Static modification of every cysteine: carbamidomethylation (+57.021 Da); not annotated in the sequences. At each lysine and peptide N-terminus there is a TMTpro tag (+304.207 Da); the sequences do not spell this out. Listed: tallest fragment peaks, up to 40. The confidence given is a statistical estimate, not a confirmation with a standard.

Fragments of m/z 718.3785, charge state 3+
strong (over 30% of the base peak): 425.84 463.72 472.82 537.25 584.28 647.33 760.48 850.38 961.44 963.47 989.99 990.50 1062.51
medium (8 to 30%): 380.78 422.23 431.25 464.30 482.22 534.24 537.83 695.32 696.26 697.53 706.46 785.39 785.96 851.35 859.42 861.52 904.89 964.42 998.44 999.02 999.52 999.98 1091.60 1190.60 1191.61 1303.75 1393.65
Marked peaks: b4²⁺ (380.78); y7²⁺ (482.22); b2 (534.24); b7-H2O²⁺ (537.25); y4 (584.28); b3 (647.33); y5-H2O (695.32); y11²⁺ (697.53); b4 (760.48); b11²⁺ (785.39); y6 (850.38); y6+i (851.35); b12²⁺ (859.42); b5 (861.52); y7 (963.47); y7+i (964.42); b14²⁺ (989.99); y8 (1062.51); b7 (1091.60); b8 (1190.60); b9 (1303.75); y11 (1393.65)
Proposed peptide: DNLLTTEVLHEFFDR, 99%
Calculated monoisotopic mass: 2152.1125 Da
Error: +0.5 ppm
Intensity explained: 65%
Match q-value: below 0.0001
From protein: DUF4365 domain-containing protein (KY5_6032, A0A291QGW2)
Location: 145-159
Taxon: Streptomyces formicae
Neutral mass: 2152.114 Da
Order not shown by the fragments: D1-N2, T6-E7, H10-E11, F13-D14

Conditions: Taxonomy: Streptomyces formicae. Sample details: material: whole-cell biomass; medium: SFM agar; time: 5 days growth. Digestion of the proteins employed trypsin. MS/MS on Orbitrap Eclipse, fragmentation by CID. Fragments were measured at unit resolution, so match them within 0.5 m/z.